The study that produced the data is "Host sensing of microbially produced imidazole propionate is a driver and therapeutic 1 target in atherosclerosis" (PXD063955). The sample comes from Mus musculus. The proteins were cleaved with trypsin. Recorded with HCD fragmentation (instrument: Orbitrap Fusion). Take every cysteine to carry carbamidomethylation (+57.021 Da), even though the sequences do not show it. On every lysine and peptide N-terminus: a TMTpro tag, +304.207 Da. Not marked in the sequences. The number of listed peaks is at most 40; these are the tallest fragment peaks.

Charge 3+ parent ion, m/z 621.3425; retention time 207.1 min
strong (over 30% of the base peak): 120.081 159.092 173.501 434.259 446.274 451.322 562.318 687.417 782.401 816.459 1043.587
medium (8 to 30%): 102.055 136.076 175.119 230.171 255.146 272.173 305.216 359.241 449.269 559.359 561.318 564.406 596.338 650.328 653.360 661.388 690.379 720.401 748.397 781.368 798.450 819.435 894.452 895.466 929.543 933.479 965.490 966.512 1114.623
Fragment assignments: 175.119: y1 +R | 359.241: y3 +AI | 446.274: y4 +S | 559.359: y5 +L | 687.417: y6 +Q | 816.459: y7 +E | 929.543: y8 +L | 1043.587: y9 +N | 1114.623: y10 +A | 434.259: b1 +E | 562.318: b2 +Q | 748.397: b3 +W | 819.435: b4 +A | 933.479: b5 +N | 798.450: y7-H2O | 720.401: a3 | 102.055: imm E | 159.092: imm W | 305.216: tag ion
Sequence: EQWANLEQLSAIR
Confidence in the match: almost certain, 99%
Runners-up: none
Modifications: only the fixed ones
Elemental formula: C76[13C]7H133N21[15N]2O25
Monoisotopic mass: 1861.0019 Da
Error: +2.0 ppm
Share of listed intensity explained: 50%
Bond coverage: 11 of 12
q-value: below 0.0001
Species: Mus musculus
Neutral mass: 1861.006 Da
Order not fixed by the main ion series: A11-I12
Probable second peptide in the scan: GSFGELALMYNTPR [z=3] - 272.173: y2 | 449.269: b2 | 596.338: b3 | 650.328: y5 | 653.360: b4 | 781.368: y6 | 782.401: b5 | 894.452: y7 | 965.490: y8